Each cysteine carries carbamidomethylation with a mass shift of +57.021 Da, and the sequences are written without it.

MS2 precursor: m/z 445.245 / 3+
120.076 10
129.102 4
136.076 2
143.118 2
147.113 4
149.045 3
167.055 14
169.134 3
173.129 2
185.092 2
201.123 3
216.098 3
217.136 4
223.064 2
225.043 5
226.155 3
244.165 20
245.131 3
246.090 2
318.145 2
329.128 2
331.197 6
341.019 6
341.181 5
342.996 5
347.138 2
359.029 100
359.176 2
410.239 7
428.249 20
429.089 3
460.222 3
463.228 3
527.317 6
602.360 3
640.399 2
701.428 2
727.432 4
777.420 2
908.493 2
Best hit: IMNTFSIVPSPK
How sure: 0.99
Runners-up: none found
Modified residues: none | Matched intensity: 33% | Bond coverage: 10 of 11 | Protein match: Tubulin beta chain (g.28965, A0A1B6FQ04) | Protein positions: 163-174 | Observed mass: 1332.713 Da
Annotation: y1 at 147.113; y2 at 244.165; y3 at 331.197; y4 at 428.249; y5 at 527.317; y6 at 640.399; y7 at 727.432; b2 at 245.131; b3 at 359.176; b4 at 460.222; y1-H2O at 129.102; y2-H2O at 226.155; y4-H2O at 410.239; a2 at 217.136; internal MNT-H2O at 329.128; internal MNT at 347.138

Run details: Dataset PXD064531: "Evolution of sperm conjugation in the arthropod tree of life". The sample: organism: Cuerna striata; material: spermatostyles (pooled from several males); extract: SDS-PAGE gel slice, in-gel tryptic digest; fraction: gel slice 3. Protease for the digest: trypsin. Which instrument? Orbitrap Fusion Lumos.